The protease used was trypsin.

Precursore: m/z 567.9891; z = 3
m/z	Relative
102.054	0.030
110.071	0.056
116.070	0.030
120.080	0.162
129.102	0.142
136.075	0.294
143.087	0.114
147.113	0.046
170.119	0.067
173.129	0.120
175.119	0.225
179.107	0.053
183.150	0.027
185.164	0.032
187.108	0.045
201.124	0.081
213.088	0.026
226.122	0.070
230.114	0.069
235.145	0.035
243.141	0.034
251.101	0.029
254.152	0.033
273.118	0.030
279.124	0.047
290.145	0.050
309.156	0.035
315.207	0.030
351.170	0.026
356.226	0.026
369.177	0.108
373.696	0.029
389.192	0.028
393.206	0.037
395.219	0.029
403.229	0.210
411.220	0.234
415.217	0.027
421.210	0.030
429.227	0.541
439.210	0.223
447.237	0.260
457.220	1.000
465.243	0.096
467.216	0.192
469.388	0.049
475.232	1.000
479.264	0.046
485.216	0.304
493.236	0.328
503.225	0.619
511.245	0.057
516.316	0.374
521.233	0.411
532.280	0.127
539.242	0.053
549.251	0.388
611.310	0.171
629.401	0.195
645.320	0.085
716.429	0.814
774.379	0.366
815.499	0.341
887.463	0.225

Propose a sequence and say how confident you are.
NKPGVDYLVSLIIDR (almost certain, 99%)

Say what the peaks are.
136.08 (immonium Y) | 175.12 (y1) | 226.12 (b2-NH3) | 243.14 (b2) | 254.15 (int. PGV) | 273.12 (y2-NH3) | 290.15 (y2) | 315.21 (y5(2+)) | 369.18 (int. PGVD) | 403.23 (y3) | 479.26 (b5-NH3) | 516.32 (y4) | 611.31 (b6) | 629.40 (y5) | 645.32 (int. PGVDYL) | 716.43 (y6) | 774.38 (b7) | 815.50 (y7) | 887.46 (b8)

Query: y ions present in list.
y1, y2, y3, y4, y5, y6 and y7.

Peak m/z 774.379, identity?
The peak at m/z 774.379 comes from b7, that is, the first 7 residues (NKPGVDY), charge 1+.

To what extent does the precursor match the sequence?
Compared with the calculated m/z (567.9893), the error amounts to -0.4 ppm.